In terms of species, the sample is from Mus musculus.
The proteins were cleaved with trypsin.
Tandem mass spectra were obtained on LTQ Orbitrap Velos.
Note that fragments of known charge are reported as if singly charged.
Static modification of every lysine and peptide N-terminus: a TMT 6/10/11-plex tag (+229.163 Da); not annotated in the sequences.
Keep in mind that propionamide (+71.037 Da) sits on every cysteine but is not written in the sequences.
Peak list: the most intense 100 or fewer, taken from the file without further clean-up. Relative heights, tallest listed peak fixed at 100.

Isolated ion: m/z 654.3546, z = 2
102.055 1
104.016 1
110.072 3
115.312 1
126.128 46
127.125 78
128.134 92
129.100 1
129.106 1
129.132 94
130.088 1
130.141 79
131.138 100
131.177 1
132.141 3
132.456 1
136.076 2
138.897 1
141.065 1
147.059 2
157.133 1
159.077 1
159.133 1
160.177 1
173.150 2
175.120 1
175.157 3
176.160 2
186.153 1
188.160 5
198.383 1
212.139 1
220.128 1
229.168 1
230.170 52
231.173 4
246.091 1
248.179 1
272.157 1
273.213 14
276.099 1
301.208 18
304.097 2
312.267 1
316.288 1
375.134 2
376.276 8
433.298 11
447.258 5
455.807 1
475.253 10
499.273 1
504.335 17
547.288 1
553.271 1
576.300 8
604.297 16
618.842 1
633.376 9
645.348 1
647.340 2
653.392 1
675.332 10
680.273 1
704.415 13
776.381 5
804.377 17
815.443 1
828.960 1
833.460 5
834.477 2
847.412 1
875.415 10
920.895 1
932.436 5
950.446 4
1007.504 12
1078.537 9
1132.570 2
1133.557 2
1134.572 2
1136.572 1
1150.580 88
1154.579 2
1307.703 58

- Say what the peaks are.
  376.276	y1 +K
433.298	y2 +G
504.335	y3 +A
633.376	y4 +E
704.415	y5 +A
833.460	y6 +E
1007.504	y7 +C
301.208	b1 +A
475.253	b2 +C
604.297	b3 +E
675.332	b4 +A
804.377	b5 +E
875.415	b6 +A
932.436	b7 +G
815.443	y6-H2O
273.213	a1
447.258	a2
576.300	a3
647.340	a4
776.381	a5
645.348	p-H2O^2
1307.703	p
276.099	CE-CO internal
304.097	CE internal
375.134	CEA internal
102.055	Imm-E
230.170	tag ion
126.128	reporter
127.125	reporter
128.134	reporter
129.132	reporter
130.141	reporter
131.138	reporter
132.141	reporter isotope
231.173	tag ion isotope

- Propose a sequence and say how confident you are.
  ACEAEAGK, near certain

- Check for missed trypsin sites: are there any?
  None present.